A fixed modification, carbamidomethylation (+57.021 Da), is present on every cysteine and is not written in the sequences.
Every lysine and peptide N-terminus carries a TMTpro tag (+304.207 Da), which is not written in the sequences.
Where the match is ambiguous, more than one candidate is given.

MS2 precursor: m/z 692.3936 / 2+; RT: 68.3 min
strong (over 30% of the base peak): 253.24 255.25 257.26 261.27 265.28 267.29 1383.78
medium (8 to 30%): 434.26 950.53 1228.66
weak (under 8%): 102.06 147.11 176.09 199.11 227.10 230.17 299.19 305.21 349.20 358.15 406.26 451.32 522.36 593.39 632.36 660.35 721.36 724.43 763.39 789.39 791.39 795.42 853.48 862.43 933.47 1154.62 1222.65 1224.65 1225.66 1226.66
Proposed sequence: EPEMAAK, 90%
Chemical formula: C48[13C]14H104N10[15N]4O18S
Monoisotopic mass: 1382.7725 Da
Share of listed intensity explained: 19%
Bond coverage: 6 of 6
Observed mass: 1382.773 Da
Cleavage: one end was not made by the enzyme
Residues the ladder does not order: none
Fragment annotation: 102.06 immonium E; 305.21 whole tag; 406.26 a1+; 434.26 b1+; 451.32 y1+; 522.36 y2+; 593.39 y3+; 632.36 a3+; 660.35 b3+; 724.43 y4+; 763.39 a4+; 791.39 b4+; 853.48 y5+; 862.43 b5+; 933.47 b6+; 950.53 y6+; 1383.78 p+

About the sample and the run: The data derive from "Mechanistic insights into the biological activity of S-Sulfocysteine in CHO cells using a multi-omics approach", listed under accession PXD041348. Organism(s): Cricetulus griseus. The digestion used trypsin. Instrument: timsTOF Pro.